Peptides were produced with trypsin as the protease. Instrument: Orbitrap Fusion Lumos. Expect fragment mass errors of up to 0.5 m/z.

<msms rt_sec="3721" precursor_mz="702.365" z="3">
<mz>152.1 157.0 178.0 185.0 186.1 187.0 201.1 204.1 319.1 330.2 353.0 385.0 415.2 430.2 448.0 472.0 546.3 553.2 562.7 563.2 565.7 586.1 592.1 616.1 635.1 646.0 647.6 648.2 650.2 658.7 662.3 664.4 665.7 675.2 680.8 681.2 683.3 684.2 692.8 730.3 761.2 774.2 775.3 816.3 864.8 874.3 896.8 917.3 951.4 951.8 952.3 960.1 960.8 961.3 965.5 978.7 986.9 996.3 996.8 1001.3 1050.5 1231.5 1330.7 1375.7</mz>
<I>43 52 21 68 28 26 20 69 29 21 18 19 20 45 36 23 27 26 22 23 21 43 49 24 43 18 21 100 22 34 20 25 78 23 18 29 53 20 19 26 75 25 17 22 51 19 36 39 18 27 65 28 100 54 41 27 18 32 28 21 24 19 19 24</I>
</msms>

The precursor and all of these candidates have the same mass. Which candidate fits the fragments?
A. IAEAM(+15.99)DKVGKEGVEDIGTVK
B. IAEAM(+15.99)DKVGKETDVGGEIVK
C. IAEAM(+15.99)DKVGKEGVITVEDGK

Pick C, IAEAM(+15.99)DKVGKEGVITVEDGK.

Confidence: 99%
Assigned peaks:
204.1 y2
319.1 y3
448.0 y4
648.2 y6
761.2 y7
917.3 y9
1231.5 y12
616.1 y12(2+)
1330.7 y13
665.7 y13(2+)
730.3 y14(2+)
896.8 y17(2+)
960.8 y18(2+)
996.3 y19(2+)
185.0 b2
385.0 b4
874.3 b8
951.4 b18(2+)
157.0 a2